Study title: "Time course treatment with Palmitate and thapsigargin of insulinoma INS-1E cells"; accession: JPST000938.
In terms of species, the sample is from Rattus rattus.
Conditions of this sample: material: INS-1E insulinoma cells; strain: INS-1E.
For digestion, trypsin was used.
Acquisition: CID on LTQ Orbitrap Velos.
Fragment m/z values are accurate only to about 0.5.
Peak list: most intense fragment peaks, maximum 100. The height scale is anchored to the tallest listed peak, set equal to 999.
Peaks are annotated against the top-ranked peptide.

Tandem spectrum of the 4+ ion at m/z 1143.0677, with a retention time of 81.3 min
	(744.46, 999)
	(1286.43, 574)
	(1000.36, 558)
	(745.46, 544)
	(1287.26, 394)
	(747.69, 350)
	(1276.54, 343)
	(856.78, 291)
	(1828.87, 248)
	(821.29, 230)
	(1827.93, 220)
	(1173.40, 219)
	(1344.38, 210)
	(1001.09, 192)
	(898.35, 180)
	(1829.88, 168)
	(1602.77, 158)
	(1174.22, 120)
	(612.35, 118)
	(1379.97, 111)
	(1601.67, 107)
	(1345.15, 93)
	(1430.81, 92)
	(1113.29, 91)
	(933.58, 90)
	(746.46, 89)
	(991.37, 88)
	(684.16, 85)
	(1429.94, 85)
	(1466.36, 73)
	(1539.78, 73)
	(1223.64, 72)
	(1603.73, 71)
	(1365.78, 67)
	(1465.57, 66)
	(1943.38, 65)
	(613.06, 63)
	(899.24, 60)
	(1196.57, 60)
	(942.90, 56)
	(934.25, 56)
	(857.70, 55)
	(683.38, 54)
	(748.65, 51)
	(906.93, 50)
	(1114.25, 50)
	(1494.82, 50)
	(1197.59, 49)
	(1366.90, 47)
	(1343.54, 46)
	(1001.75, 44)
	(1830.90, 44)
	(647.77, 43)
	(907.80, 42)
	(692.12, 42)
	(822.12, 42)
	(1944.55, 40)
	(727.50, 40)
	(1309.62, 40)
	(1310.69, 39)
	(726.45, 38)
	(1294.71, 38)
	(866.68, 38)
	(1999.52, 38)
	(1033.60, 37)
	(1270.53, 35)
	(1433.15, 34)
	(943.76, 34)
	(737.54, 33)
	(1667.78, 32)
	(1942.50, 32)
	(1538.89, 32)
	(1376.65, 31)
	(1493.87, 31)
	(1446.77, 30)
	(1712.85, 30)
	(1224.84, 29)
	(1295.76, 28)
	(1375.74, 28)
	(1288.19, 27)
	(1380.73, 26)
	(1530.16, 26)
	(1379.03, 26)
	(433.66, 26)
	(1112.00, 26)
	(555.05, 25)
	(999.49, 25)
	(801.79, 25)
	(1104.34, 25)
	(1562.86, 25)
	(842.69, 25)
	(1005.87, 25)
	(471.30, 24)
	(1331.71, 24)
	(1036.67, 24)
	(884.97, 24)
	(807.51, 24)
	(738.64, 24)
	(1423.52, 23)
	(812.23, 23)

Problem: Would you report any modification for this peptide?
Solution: Yes - an iTRAQ 8-plex tag on the N-terminus and an iTRAQ 8-plex tag on K1.

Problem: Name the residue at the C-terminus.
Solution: Arginine [R].

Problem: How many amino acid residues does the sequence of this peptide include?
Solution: It has 35 residues.

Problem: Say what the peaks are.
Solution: 612.35 -> b5²⁺; 726.45 -> y6-H2O; 737.54 -> b1; 744.46 -> y6; 745.46 -> y6 isotope; 747.69 -> b8²⁺; 821.29 -> b9²⁺; 856.78 -> b10²⁺; 866.68 -> b2; 933.58 -> b12-H2O²⁺; 1000.36 -> b13²⁺; 1033.60 -> y9; 1113.29 -> b15²⁺; 1173.40 -> y20²⁺; 1196.57 -> y10; 1197.59 -> y10 isotope; 1223.64 -> b5; 1224.84 -> b5 isotope; 1286.43 -> y22²⁺; 1294.71 -> b6; 1295.76 -> b6 isotope; 1309.62 -> y11; 1310.69 -> y11 isotope; 1343.54 -> y23²⁺; 1365.78 -> b7; 1366.90 -> b7 isotope; 1429.94 -> y25²⁺; 1446.77 -> y12; 1493.87 -> b8; 1538.89 -> y27²⁺; 1602.77 -> y28²⁺

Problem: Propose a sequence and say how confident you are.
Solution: [iTRAQ8plex]-K[iTRAQ8plex]EIEDAAQFATADPEPPLEELGYHIYSSDPPFEVR
Match probability: 0.90
Also possible: none

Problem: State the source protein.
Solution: Pyruvate dehydrogenase E1 component subunit alpha, somatic form, mitochondrial (Pdha1, P26284, Rattus norvegicus), residues 344 to 378 (shared; other genes: 1).

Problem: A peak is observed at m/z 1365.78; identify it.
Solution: The identity of the m/z 1365.78 peak is b7: the first 7 residues (KEIEDAA), charge 1+.

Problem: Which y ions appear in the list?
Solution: y6, y9, y10, y11, y12, y20, y22, y23, y25, y27 and y28.

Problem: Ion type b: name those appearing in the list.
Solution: b1, b2, b5, b6, b7, b8, b9, b10, b13 and b15.